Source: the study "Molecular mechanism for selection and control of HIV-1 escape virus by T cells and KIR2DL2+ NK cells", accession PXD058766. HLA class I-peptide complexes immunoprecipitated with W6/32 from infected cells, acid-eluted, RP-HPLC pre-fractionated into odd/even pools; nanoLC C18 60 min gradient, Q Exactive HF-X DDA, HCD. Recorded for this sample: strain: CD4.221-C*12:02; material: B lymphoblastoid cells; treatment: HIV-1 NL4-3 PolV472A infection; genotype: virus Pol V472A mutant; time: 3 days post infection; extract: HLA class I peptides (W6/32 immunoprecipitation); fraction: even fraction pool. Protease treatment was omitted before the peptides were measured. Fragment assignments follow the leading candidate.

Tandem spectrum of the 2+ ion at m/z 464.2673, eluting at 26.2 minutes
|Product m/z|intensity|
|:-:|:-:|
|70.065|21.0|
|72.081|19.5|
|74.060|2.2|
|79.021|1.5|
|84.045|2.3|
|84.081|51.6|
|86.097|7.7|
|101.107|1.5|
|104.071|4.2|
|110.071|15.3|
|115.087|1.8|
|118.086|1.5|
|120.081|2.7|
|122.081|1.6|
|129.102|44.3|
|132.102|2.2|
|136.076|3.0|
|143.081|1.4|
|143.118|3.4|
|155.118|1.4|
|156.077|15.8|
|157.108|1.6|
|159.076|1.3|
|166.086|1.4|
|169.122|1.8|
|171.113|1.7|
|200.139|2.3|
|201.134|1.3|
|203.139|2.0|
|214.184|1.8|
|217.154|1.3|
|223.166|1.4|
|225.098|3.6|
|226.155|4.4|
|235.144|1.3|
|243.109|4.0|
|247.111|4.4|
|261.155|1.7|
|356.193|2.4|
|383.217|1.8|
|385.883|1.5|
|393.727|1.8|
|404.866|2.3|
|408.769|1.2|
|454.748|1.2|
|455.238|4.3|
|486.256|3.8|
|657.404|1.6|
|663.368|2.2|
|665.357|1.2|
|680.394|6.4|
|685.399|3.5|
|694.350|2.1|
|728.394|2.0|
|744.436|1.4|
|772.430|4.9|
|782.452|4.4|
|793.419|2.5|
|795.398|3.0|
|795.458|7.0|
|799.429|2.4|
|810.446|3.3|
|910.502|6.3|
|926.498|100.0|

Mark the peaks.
[(118.086, "y1"), (217.154, "y2"), (486.256, "y5"), (728.394, "y7"), (799.429, "y8"), (200.139, "b2"), (356.193, "b7^2"), (810.446, "b8"), (694.350, "b7-17"), (793.419, "b8-17"), (101.107, "a1"), (782.452, "a8"), (70.065, "imm(P)"), (72.081, "imm(V)"), (84.081, "imm(K-17)")]

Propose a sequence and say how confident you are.
KANKPGDVV
Confidence: high, 99%
Next best: none in contention

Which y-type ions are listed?
y1, y2, y5, y7 and y8.

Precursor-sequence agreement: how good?
From the calculated m/z, 464.2665, an error of +1.6 ppm follows.

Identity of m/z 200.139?
At m/z 200.139: b2, corresponding to the first 2 residues (KA), charge 1+.